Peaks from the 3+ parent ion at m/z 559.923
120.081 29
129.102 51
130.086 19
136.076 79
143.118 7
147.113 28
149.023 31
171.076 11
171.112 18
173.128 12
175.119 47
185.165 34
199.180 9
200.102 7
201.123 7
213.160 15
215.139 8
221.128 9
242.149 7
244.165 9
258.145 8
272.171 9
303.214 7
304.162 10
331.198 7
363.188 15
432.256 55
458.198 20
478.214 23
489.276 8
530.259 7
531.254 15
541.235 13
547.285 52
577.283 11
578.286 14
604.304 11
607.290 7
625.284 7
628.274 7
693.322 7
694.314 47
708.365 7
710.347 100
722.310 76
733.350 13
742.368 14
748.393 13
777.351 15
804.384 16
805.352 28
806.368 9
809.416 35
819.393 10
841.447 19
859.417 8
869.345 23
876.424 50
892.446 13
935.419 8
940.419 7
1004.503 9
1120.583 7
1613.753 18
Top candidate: DRGETYM(ox)VYDKER
Confidence in the match: 99%
Mods: oxidation on M7
Elemental formula: C70H108N20O26S
Monoisotopic mass: 1676.7464 Da
Intensity explained: 48%
Precursor neutral mass: 1676.747 Da
Order not shown by the fragments: D1-E4, T5-Y6
Assignments:
136.08 → Imm-Y
175.12 → y1
258.15 → KE internal
304.16 → y2
432.26 → y3
458.20 → b4
530.26 → y4-NH3
541.24 → b5-H2O
547.29 → y4
693.32 → y5-NH3
694.31 → a6
710.35 → y5
722.31 → b6
805.35 → b7-CH4SO
809.42 → y6
869.35 → b7
892.45 → y7-CH4SO

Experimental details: The sample under study is from Schistosoma mansoni. Sample details: material: male head; time: adult, 45 days after mouse infection; sex: male. The proteins were cleaved with trypsin.